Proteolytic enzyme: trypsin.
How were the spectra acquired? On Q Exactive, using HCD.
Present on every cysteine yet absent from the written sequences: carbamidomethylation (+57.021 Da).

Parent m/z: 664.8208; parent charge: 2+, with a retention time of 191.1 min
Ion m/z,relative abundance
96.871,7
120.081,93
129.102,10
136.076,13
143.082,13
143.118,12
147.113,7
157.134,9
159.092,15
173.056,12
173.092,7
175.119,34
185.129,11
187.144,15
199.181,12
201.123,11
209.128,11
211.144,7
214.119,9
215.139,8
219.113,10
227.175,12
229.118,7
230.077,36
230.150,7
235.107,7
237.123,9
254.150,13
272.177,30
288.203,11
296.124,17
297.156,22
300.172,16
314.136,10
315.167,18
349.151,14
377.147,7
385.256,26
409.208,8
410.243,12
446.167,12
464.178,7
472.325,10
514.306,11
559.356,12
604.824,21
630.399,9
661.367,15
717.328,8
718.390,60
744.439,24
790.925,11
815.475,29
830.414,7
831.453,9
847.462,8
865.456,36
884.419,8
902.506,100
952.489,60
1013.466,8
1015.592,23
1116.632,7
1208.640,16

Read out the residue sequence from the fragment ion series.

Converting the precursor at m/z 664.8208 (2+) to neutral mass gives 1327.627 Da.

Take water plus a proton (19.018) as the start and read the y series from the C-terminus:
y1 175.119: +156.101 = R
y2 288.203: +113.084 = L/I
y3 385.256: +97.053 = P
y5 661.367: +276.111 = perhaps E + F (order unknown)
y6 718.390: +57.023 = G
y7 865.456: +147.066 = F
y8 952.489: +87.033 = S
Step from the final y ion to the whole peptide (MH+): 376.15 = a gap that this step does not resolve

b ions, from the N-terminus, starting at a proton (1.007):
b2 173.056: +172.049 = perhaps D + G (order unknown)
b3 230.077: +57.021 = G
b4 377.147: +147.070 = F
b5 464.178: +87.031 = S

Result: [172.049 Da]GFSFG[276.111 Da]PLR, incomplete where a mass is shown. I and L are not distinguished.

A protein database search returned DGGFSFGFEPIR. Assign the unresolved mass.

172.049: DG, 172.048 by calculation
276.111: FE, 276.111 by calculation
Peptide mass: 1327.620 Da (calculated).

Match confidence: secure
Marked peaks: 175.119 (y1), 288.203 (y2), 385.256 (y3), 661.367 (y5), 718.390 (y6), 865.456 (y7), 952.489 (y8), 173.056 (b2), 230.077 (b3), 377.147 (b4), 464.178 (b5), 446.167 (b5-H2O), 349.151 (a4), 120.081 (Imm-F)
Probably mixed in: AAATISANASAIIR, charge 2, m/z 665.38; its peaks: 143.082 (b2), 214.119 (b3), 315.167 (b4), 472.325 (y4), 559.356 (y5), 744.439 (y7), 815.475 (y8), 902.506 (y9), 1015.592 (y10), 1116.632 (y11)